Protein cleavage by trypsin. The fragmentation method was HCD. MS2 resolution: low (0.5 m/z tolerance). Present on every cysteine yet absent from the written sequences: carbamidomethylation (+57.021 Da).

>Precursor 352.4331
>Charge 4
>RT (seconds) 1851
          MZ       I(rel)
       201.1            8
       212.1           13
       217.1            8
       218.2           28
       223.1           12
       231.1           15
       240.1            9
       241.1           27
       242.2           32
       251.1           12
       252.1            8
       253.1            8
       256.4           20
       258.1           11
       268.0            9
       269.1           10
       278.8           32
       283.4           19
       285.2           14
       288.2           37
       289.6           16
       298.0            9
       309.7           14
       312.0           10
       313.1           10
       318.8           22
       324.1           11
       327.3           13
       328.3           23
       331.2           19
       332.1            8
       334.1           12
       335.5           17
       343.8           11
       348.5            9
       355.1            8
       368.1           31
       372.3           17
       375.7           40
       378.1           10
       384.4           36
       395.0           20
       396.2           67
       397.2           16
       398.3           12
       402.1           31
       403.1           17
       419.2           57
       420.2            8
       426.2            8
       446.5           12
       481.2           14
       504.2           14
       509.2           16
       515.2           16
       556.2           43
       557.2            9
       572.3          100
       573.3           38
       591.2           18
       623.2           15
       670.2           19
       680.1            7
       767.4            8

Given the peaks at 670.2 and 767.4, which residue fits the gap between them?
For a gap of 97.2, the match is proline (P), with residue mass 97.1.

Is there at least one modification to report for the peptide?
No, none.

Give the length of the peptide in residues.
It contains 11 residues.

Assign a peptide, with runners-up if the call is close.
QFHINPNHMLR (almost certain)

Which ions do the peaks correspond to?
278.8 (y(4)²⁺), 288.2 (y(2)), 384.4 (y(6)²⁺), 419.2 (y(3)), 420.2 (y(3) isotope), 426.2 (b(7)²⁺), 509.2 (b(4)-NH3), 556.2 (y(4)), 557.2 (y(4) isotope), 670.2 (y(5)), 767.4 (y(6))

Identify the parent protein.
Alkaline phosphatase synthesis sensor protein PhoR (phoR, P23545), residues 266 to 276.